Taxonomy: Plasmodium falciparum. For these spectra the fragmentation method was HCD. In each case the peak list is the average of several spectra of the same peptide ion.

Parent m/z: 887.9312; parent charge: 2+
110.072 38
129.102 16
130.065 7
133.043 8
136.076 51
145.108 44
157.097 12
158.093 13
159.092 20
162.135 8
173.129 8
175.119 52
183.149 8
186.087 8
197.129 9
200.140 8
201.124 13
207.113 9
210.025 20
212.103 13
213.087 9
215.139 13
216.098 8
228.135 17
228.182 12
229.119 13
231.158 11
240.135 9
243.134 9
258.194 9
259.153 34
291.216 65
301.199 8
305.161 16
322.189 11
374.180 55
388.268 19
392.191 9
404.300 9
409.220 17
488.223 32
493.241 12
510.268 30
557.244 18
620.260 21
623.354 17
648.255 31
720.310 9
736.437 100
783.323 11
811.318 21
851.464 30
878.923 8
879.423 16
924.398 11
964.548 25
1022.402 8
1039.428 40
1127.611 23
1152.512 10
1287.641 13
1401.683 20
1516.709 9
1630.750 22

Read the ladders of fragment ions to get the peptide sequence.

The neutral mass of the precursor (m/z 887.9312, 2+) is 1773.848 Da.

Start at 19.018 (water plus a proton) and follow the y series from the C-terminus:
y1 175.119: +156.101 = R
y2 322.189: +147.070 = F
y3 409.220: +87.031 = S
y4 510.268: +101.048 = T
y5 623.354: +113.086 = L/I
y6 736.437: +113.083 = L/I
y7 851.464: +115.027 = D
y8 964.548: +113.084 = L/I
y9 1127.611: +163.063 = Y
y 1287.641: +160.030 = a gap that may be C + G (this step gives no order)
y 1401.683: +114.042 = N
y 1516.709: +115.026 = D
From the final y ion to the full peptide (MH+): 258.15 = N with the terminal +144.10

b ions in order from the N-terminus, measured from a proton (1.007):
b1 259.153: +258.146 = N with the terminal +144.10
b2 374.180: +115.027 = D
b3 488.223: +114.043 = N
b 648.255: +160.032 = a gap that may be C + G (this step gives no order)
b 811.318: +163.063 = Y
b 924.398: +113.080 = L/I
b 1039.428: +115.030 = D
b 1152.512: +113.084 = L/I

From these steps alone: [+144.1021]-NDN[160.032 Da]YLDLLTSFR. L stands for leucine or isoleucine, which have the same mass.

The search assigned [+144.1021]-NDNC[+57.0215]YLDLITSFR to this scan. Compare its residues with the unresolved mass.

The gap of 160.032 is C[+57.0215], calculated 160.031.
Whole peptide: calculated 1773.848 Da, measured 1773.848.

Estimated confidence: high, 99%
Peak annotations: imm C(cam) at 133.04 | imm Y at 136.08 | tag ion at 145.11 | y1-NH3 at 158.09 | y1 at 175.12 | internal IT-H2O at 197.13 | internal LD-CO at 201.12 | internal IT at 215.14 | internal LD at 229.12 | a1 at 231.16 | b1 at 259.15 | y2-NH3 at 305.16 | y2 at 322.19 | b2 at 374.18 | y3-NH3 at 392.19 | y3 at 409.22 | b3 at 488.22 | y4-NH3 at 493.24 | y4 at 510.27 | a4 at 620.26 | y5 at 623.35 | b4 at 648.26 | y6 at 736.44 | a5 at 783.32 | b5 at 811.32 | y7 at 851.46 | parent-H2O++ at 878.92 | parent-NH3++ at 879.42 | b6 at 924.40 | y8 at 964.55 | b7-NH3 at 1022.40 | b7 at 1039.43 | y9 at 1127.61 | b8 at 1152.51 | y10 at 1287.64 | y11 at 1401.68 | y12 at 1516.71